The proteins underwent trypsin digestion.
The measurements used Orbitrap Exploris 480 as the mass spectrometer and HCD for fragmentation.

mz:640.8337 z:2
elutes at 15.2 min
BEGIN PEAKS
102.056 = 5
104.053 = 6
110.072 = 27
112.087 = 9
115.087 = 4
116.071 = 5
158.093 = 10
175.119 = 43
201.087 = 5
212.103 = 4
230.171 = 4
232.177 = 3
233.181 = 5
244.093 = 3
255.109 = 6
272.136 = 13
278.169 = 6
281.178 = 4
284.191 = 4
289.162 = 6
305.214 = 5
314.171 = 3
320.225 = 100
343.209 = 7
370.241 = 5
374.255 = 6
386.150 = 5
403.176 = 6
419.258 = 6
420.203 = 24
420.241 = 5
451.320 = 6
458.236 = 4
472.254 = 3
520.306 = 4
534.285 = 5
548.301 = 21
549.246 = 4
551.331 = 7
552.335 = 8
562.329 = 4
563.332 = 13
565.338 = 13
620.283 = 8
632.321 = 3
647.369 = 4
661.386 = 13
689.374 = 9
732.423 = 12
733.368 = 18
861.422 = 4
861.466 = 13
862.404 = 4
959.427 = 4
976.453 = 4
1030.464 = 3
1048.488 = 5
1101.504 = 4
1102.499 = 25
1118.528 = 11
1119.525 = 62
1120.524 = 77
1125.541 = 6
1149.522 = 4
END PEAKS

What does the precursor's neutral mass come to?
In daltons, 1279.653, from (m/z − 1.00728) × 2.

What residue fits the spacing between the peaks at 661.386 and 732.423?
Gap 71.037: alanine (A), residue mass 71.037.

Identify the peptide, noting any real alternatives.
- [+304.2071]-NEIAEMNR | 99%

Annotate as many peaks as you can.
y1 +R = 175.119 | y2 +N = 289.162 | y3 +M = 420.203 | y4 +E = 549.246 | y5 +A = 620.283 | y6 +I = 733.368 | y7 +E = 862.404 | b1 +[+304.2071]-N = 419.258 | b2 +E = 548.301 | b3 +I = 661.386 | b4 +A = 732.423 | b5 +E = 861.466 | y1-17 = 158.093 | y2-17 = 272.136 | y3-17 = 403.176 | a2 = 520.306 | precursor-17^2+ = 632.321 | internal EIA = 314.171 | Imm-E = 102.056 | Imm-M = 104.053 | Imm-R-17 = 112.087 | intact tag = 305.214

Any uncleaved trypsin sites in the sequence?
The peptide contains none.

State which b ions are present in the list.
b1, b2, b3, b4 and b5.

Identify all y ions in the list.
y1, y2, y3, y4, y5, y6 and y7.